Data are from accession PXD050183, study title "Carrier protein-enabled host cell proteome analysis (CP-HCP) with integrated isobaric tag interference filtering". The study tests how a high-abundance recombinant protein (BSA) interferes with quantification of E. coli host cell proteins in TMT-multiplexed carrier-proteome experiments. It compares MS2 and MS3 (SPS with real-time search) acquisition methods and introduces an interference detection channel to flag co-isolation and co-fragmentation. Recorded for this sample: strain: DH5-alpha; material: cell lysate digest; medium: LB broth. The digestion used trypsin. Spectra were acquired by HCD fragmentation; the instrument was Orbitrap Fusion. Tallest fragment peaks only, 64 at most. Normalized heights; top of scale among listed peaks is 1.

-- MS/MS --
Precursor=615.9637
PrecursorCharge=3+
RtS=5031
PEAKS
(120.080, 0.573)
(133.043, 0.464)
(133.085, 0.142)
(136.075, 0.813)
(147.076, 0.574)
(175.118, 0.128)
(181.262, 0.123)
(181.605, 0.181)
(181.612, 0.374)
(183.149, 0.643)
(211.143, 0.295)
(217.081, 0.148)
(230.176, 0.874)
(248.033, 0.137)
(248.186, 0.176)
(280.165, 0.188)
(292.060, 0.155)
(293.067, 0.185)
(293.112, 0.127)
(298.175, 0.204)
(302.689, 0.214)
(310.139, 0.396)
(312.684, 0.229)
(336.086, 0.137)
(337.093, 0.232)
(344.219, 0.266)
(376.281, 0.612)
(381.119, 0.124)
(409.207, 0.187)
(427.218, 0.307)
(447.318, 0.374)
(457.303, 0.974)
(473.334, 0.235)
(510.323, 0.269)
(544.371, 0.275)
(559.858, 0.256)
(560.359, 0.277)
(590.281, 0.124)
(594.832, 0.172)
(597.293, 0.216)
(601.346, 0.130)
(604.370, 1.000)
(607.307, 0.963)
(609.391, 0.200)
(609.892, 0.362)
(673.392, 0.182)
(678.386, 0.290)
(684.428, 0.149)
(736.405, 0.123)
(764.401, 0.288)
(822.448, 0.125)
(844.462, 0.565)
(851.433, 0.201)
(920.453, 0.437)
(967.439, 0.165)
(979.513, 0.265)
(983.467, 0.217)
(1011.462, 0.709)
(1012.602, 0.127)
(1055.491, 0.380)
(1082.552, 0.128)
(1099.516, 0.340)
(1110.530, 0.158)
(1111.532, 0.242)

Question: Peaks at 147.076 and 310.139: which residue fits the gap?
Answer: The separation is 163.063, consistent with tyrosine (Y) at residue mass 163.063.

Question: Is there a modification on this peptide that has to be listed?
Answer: Yes, as follows: a TMT 6/10/11-plex tag on the N-terminus, carbamidomethylation on C4 and carbamidomethylation on C6.

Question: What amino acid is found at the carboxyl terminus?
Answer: Glutamine, Q.

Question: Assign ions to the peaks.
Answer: 147.08 = y_1 +Q, 310.14 = y_2 +Y, 344.22 = b_1 +(+229.16)-N, 457.30 = b_2 +L, 604.37 = b_3 +F, 764.40 = b_4 +C(+57.02), 851.43 = b_5 +S, 1011.46 = b_6 +C(+57.02), 1110.53 = b_7 +V, 293.11 = y_2-NH3, 736.41 = a_4, 983.47 = a_6, 280.17 = internal-PIS-H2O, 298.18 = internal-PIS, 427.22 = internal-PISE, 590.28 = internal-PISEY, 120.08 = Imm-F, 133.04 = Imm-C(cam), 136.08 = Imm-Y

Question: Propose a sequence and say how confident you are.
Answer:
1. (+229.16)-NLFC(+57.02)SC(+57.02)VPISEYQ [99%]

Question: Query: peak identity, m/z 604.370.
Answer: It is b_3 at m/z 604.370: the first 3 residues (NLF), charge 1+.

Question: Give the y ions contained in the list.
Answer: y1 and y2.

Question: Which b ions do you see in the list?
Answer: b1, b2, b3, b4, b5, b6 and b7.

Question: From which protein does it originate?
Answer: Glycine dehydrogenase (decarboxylating) (gcvP, Q8XD33), residues 945 to 957.